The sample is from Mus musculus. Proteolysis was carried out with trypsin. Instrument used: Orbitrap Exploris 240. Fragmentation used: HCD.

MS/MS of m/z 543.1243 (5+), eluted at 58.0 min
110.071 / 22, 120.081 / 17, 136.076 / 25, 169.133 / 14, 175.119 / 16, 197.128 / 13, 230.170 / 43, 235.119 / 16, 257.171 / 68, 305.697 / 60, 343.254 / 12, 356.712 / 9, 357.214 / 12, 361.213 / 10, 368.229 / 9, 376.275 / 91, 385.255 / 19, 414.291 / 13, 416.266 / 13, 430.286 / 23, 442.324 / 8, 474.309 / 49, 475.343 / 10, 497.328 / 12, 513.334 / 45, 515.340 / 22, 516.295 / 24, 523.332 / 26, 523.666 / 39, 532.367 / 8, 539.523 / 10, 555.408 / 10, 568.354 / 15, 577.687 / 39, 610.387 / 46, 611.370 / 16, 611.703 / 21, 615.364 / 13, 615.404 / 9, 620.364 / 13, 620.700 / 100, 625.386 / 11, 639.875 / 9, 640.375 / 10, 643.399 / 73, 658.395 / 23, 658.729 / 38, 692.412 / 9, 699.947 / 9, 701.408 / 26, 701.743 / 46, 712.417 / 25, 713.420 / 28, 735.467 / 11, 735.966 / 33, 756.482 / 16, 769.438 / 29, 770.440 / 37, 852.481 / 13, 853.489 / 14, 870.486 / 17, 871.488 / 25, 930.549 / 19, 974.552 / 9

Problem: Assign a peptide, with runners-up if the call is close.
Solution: [+229.1629]-K[+229.1629]TIFK[+229.1629]DFYELEPHK[+229.1629]
Posterior probability: 99%
Alternative assignments: n/a

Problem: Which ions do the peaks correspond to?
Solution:
mz,ion
620.70,b9+++
376.28,y1
257.17,y2++
305.70,y3++
474.31,b6+++
610.39,y3
701.74,b11+++ isotope
513.33,y2
230.17,cleaved tag
523.67,b7+++ isotope
577.69,b8+++
658.73,b10+++ isotope
523.33,b7+++
701.41,b11+++
136.08,immonium Y
658.40,b10+++
110.07,immonium H
930.55,b9++
120.08,immonium F
235.12,int. PH
620.36,int. FK[+229.1629]D
539.52,precursor-H2O^5
361.21,y4-H2O++